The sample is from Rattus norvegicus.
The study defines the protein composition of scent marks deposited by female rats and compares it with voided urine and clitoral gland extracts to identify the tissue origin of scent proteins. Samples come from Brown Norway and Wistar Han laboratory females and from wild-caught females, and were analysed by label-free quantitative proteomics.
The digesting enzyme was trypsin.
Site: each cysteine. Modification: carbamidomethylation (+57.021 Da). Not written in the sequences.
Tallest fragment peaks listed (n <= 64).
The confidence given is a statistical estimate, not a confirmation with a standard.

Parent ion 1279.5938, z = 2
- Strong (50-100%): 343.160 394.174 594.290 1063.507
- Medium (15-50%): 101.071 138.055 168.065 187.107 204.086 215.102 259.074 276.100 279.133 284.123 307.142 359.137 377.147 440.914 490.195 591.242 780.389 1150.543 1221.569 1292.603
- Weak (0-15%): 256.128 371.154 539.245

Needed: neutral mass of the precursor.
2557.173 Da, obtained as 2 × (m/z − 1.00728).

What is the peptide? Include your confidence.
DVQM[Oxidation]TQSPSYLAASPGESVSISCK (confidence 0.99)

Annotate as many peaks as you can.
mz,ion
101.07,immonium Q
187.11,a2
215.10,b2
256.13,internal ASP
276.10,internal QM[Oxidation]
284.12,internal PGE
307.14,y2
343.16,b3
371.15,internal SPGE
377.15,y3-NH3
394.17,y3
490.20,b4
591.24,b5
594.29,y5
780.39,y7
1063.51,y10
1150.54,y11
1221.57,y12
1292.60,y13

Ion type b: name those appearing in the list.
b2, b3, b4 and b5.

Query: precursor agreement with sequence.
The error is +2.1 ppm, given a calculated m/z of 1279.5911.

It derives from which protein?
Ig kappa chain V region S211 (P01681), residues 1 to 24; the same sequence is also encoded elsewhere (other genes: 3).

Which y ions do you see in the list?
y2, y3, y5, y7, y10, y11, y12 and y13.